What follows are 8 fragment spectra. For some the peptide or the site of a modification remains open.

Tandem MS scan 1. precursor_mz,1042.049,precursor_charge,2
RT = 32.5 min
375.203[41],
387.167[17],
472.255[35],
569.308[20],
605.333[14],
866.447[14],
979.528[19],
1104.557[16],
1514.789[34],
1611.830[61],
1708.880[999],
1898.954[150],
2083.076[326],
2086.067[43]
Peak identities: y12+ (1104.557), y16+ (1514.789), y17+ (1611.830), y18+ (1708.880), y19+ (1898.954), b3+ (375.203), b4+ (472.255), b5+ (569.308), b8+ (866.447), b9+ (979.528), precursor+ (2083.076), PPPAEL internal (605.333)
Sequence: IAW[+3.9949]PPPAELGGSGSALEEGIK 0.40; alternatively something unlisted 0.60

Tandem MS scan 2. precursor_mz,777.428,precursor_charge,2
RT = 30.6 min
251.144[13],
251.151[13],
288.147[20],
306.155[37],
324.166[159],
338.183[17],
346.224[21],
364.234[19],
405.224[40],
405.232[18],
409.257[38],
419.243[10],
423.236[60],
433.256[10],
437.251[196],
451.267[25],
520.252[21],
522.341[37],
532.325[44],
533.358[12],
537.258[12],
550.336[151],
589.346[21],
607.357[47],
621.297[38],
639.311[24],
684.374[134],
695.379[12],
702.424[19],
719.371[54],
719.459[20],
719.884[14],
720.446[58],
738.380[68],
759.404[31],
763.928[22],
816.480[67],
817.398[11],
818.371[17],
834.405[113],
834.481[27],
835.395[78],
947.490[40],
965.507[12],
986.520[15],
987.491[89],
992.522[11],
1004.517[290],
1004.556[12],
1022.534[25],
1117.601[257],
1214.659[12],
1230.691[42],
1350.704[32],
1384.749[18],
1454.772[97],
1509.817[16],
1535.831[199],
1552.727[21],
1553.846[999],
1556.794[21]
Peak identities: y3+ (423.236), y4+ (520.252), y5+ (621.297), y7+ (834.405), y8+ (947.490), y9+ (1004.517), y10+ (1117.601), y11+ (1230.691), y12++ (684.374), y13+ (1454.772), b3+ (324.166), b4+ (437.251), b5+ (550.336), b6+ (607.357), b7+ (720.446), b8+ (834.481), y3-H2O+ (405.224), y9-NH3+ (987.491), y12-NH3+ (1350.704), y13-NH3++ (719.371), b3-H2O+ (306.155), b4-H2O+ (419.243), b5-H2O+ (532.325), b6-H2O+ (589.346), b7-H2O+ (702.424), b8-H2O+ (816.480), a4+ (409.257), a5+ (522.341), precursor+ (1553.846), HL internal (251.151), SHL internal (338.183), HLL internal (364.234), SHLL internal (451.267)
Sequence: VSHLLGINVTD[-18.0106]FTR 0.55; alternatively VSHLLGINVT[-18.0106]DFTR 0.10; alternatively VSHLLGINVTDFT[-18.0106]R 0.05; alternatively something unlisted 0.30
Too few site-determining ions to place the modification firmly.

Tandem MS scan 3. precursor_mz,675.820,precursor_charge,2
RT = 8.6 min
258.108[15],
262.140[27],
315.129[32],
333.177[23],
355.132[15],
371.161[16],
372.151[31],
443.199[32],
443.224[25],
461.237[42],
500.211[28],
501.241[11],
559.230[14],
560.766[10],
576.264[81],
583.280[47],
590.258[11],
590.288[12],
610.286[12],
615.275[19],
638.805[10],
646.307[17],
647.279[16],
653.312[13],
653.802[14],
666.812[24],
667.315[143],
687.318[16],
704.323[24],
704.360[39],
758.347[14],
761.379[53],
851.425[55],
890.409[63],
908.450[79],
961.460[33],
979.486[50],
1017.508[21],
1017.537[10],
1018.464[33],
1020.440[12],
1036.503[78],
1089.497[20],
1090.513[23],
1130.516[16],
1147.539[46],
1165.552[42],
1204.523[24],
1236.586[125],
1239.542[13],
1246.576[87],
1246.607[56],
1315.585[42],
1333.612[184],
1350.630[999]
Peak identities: y2+ (262.140), y3+ (333.177), y4+ (461.237), y5+ (576.264), y6+ (704.360), y7+ (851.425), y8+ (979.486), y9+ (1165.552), y9++ (583.280), y10+ (1236.586), b3+ (372.151), b4+ (500.211), b5+ (647.279), b7+ (890.409), b8+ (1018.464), b9+ (1089.497), b10+ (1204.523), y4-H2O+ (443.224), y5-NH3+ (559.230), y9-H2O+ (1147.539), y10-NH3++ (610.286), b6-NH3+ (758.347), precursor-H2O++ (666.812), precursor+ (1350.630), DQA internal (315.129)
Sequence: NAE[+57.0215]QFKDQADK 0.70; alternatively something unlisted 0.30

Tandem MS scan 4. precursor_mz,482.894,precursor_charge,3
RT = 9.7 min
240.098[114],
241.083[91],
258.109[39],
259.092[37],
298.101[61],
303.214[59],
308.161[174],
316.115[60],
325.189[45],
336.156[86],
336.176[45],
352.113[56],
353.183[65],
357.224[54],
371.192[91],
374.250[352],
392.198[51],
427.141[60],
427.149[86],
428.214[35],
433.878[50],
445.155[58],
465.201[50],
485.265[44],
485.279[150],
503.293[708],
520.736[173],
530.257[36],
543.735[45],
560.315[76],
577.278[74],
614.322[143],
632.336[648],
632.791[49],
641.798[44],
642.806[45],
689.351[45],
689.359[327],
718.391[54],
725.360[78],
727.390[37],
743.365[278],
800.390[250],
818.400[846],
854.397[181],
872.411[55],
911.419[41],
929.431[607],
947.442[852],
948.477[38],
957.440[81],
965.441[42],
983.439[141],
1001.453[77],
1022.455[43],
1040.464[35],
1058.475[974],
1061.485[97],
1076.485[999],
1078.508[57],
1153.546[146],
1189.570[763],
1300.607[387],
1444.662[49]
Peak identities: y2+ (303.214), y3+ (374.250), y4+ (503.293), y5+ (632.336), y6+ (818.400), y7+ (947.442), y8+ (1076.485), y9+ (1189.570), b2+ (258.109), b3+ (371.192), y3-NH3+ (357.224), y4-H2O+ (485.279), y5-H2O+ (614.322), y5-NH3++ (308.161), y6-H2O+ (800.390), y7-H2O+ (929.431), y8-H2O+ (1058.475), y10-NH3+ (1300.607), b2-H2O+ (240.098), b2-NH3+ (241.083), b3-H2O+ (353.183), EE internal (259.092), EE[+57.0215]-H2O internal (298.101), EE[+57.0215] internal (316.115), EEE[+57.0215]-H2O internal (427.149), EEE[+57.0215] internal (445.155)
Sequence: EQLEEE[+57.0215]EEAKR 0.70; alternatively something unlisted 0.30

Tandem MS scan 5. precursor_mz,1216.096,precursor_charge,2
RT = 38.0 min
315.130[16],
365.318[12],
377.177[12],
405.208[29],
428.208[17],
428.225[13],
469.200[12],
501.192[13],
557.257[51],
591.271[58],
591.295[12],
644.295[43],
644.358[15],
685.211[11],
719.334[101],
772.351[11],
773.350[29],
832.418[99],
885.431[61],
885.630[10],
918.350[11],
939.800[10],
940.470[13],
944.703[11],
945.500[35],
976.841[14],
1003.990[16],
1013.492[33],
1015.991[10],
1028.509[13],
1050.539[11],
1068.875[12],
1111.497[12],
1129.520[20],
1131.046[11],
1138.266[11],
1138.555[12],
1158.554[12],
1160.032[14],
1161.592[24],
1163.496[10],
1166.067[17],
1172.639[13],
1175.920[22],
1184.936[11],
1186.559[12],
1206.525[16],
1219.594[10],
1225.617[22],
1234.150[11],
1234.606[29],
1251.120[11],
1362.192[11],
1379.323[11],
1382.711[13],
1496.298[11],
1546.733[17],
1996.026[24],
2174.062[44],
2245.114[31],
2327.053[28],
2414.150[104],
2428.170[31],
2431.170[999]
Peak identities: y3+ (405.208), y4+ (591.271), y5+ (719.334), y6+ (832.418), y7+ (945.500), y12+ (1546.733), y18+ (2174.062), y19+ (2245.114), b4+ (315.130), b6+ (557.257), b7+ (644.295), b8+ (772.351), b9+ (885.431), b10+ (1013.492), b11-NH3+ (1111.497), precursor+ (2431.170)
Sequence: DAAGLESQLQDTQELLQE[+57.0215]ETR 0.70; alternatively something unlisted 0.30

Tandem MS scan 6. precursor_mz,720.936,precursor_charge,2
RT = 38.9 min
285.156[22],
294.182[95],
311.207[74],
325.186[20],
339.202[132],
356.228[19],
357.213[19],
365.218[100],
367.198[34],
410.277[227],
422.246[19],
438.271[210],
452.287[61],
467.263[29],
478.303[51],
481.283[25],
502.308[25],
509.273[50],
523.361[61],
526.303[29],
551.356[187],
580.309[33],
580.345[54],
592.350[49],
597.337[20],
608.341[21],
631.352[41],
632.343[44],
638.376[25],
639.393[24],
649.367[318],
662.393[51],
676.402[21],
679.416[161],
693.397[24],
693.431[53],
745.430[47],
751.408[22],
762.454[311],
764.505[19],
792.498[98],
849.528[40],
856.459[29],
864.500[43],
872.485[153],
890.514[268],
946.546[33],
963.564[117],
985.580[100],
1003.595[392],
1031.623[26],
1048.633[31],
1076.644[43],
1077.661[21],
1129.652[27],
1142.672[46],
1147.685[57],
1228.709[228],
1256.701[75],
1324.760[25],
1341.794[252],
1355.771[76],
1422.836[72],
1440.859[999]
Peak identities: y2+ (294.182), y3+ (365.218), y4+ (478.303), y5+ (592.350), y6+ (649.367), y7+ (762.454), y8+ (890.514), y9+ (1003.595), y9++ (502.308), y11++ (580.345), y12+ (1228.709), y13+ (1341.794), b4+ (339.202), b5+ (438.271), b6+ (551.356), b7+ (679.416), b8+ (792.498), b9+ (849.528), b10+ (963.564), b11+ (1076.644), b12+ (1147.685), y6-NH3+ (632.343), y7-NH3+ (745.430), y11-NH3+ (1142.672), y13-NH3+ (1324.760), b7-NH3+ (662.393), b10-NH3+ (946.546), a4+ (311.207), a5+ (410.277), a6+ (523.361), a8+ (764.505), precursor+ (1440.859), LGN internal (285.156)
Sequence: VIS[-18.0106]GVLQLGNIAFK 0.85; alternatively something unlisted 0.15
Mods: dehydration on S3; Intensity explained: 80%; Bonds covered: 12 of 13

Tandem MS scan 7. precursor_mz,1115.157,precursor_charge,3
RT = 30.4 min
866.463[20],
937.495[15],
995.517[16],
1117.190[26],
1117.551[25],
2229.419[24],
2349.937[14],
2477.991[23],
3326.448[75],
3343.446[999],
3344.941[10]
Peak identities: none
Sequence: not identified

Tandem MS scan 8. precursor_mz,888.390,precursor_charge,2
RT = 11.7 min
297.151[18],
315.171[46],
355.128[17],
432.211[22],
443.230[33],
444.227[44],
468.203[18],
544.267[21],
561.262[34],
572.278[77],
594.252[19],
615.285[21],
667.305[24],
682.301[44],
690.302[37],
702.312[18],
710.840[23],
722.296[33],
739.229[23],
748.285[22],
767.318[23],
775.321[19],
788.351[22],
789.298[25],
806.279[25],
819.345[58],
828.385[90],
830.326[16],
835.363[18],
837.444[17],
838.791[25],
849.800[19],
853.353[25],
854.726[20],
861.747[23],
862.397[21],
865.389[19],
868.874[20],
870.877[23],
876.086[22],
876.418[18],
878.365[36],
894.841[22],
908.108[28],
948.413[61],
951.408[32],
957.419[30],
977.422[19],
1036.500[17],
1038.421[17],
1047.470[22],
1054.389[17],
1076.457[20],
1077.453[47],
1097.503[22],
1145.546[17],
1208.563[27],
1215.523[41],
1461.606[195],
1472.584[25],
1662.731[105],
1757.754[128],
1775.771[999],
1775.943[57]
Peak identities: y4+ (561.262), y5+ (690.302), y6+ (819.345), y8+ (1076.457), y11+ (1461.606), b3+ (315.171), b4+ (443.230), b5+ (572.278), b7+ (828.385), b8+ (957.419), b10+ (1215.523), y9-NH3++ (594.252), y11-H2O++ (722.296), b3-H2O+ (297.151), precursor+ (1775.771)
Sequence: NSLQEQQEEEE[+57.0215]EAR 0.35; alternatively NSLQEQQEEEEE[+57.0215]AR 0.35; alternatively something unlisted 0.30
Too few site-determining ions to place the modification firmly.

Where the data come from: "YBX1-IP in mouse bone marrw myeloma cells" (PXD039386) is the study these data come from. Derived from Mus musculus. Proteins interacting with YBX1 were immunoprecipitated from total lysate of mouse bone marrow myeloma cells using a YBX1 antibody and identified by mass spectrometry. The sample: material: bone marrow myeloma cells; treatment: immunoprecipitation with anti-YBX1 antibody; extract: YBX1 immunoprecipitate, in-gel trypsin digest. enzyme=trypsin. Spectra were acquired by CID fragmentation; the instrument was Q Exactive HF.